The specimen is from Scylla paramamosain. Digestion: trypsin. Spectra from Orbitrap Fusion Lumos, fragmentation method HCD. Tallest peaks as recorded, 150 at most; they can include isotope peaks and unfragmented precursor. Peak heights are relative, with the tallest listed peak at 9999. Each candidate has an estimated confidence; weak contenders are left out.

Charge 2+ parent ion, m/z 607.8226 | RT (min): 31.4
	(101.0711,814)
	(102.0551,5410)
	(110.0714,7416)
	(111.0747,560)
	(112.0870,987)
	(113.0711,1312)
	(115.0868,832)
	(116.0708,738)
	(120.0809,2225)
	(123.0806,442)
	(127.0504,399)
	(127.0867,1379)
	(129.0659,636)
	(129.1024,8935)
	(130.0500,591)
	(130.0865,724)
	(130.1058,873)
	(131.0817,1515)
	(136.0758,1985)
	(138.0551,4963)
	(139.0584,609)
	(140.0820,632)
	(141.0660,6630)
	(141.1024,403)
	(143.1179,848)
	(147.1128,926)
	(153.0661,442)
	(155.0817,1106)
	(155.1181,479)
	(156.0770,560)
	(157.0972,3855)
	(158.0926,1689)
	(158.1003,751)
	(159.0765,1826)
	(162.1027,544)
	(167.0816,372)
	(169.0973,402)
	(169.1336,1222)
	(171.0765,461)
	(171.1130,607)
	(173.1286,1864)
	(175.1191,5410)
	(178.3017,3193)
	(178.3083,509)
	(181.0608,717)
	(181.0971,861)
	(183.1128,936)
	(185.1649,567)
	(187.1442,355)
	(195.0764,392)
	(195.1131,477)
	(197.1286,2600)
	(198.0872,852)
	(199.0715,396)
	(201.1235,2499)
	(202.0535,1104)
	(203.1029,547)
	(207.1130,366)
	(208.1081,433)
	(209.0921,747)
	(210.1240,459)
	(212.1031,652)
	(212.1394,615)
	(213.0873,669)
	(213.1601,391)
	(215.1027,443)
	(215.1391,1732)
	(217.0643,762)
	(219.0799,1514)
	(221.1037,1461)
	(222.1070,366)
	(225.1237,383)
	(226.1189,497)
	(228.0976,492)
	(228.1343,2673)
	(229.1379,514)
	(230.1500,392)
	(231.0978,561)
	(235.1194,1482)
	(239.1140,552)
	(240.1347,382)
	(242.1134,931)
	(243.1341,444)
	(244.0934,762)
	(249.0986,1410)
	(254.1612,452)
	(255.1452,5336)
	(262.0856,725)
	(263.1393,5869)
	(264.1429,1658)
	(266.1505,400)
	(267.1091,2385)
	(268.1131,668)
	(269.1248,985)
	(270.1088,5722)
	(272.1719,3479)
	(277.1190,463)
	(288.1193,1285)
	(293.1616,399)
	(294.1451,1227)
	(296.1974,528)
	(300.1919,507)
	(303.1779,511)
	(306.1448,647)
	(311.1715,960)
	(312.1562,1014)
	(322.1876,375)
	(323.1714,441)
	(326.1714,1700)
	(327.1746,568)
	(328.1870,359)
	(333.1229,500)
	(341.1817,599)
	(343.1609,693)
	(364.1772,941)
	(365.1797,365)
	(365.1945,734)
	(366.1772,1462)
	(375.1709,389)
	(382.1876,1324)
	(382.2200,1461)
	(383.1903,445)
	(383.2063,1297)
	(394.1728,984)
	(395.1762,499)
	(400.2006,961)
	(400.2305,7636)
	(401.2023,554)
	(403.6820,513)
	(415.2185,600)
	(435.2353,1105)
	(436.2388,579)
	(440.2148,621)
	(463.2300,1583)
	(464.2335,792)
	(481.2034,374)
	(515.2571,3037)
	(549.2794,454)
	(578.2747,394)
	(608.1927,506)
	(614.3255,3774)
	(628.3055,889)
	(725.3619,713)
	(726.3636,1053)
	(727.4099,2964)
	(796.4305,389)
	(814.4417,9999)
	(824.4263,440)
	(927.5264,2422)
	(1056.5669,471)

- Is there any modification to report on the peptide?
  No modifications to list.

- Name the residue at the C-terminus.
  R (arginine).

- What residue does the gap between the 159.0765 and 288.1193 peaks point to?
  The residue mass of glutamate (E) is 129.0426, which matches the gap of 129.0428.

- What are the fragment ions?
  {"175.1191": "y1", "272.1719": "y2", "400.2305": "y3", "515.2571": "y4", "614.3255": "y5", "727.4099": "y6", "814.4417": "y7", "927.5264": "y8", "1056.5669": "y9", "159.0765": "b2", "288.1193": "b3", "158.0926": "y1-NH3", "254.1612": "y2-H2O", "255.1452": "y2-NH3", "382.2200": "y3-H2O", "383.2063": "y3-NH3", "796.4305": "y7-H2O", "141.0660": "b2-H2O", "270.1088": "b3-H2O", "131.0817": "a2", "300.1919": "internal SLV", "328.1870": "internal LVD", "343.1609": "internal VDQ", "415.2185": "internal SLVD", "440.2148": "internal VDQP", "101.0711": "immonium Q", "102.0551": "immonium E", "112.0870": "immonium R-NH3"}

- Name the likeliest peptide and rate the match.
    GTEISLVDQPR [very strong]

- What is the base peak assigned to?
  The annotation at m/z 814.4417 is y7, which stands for the last 7 residues (SLVDQPR), charge 1+.

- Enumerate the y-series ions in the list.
  y1, y2, y3, y4, y5, y6, y7, y8 and y9.

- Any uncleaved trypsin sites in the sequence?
  No missed sites.

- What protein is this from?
  Nidogen (O3P69_001683, A0AAW0V3S5), residues 663 to 673.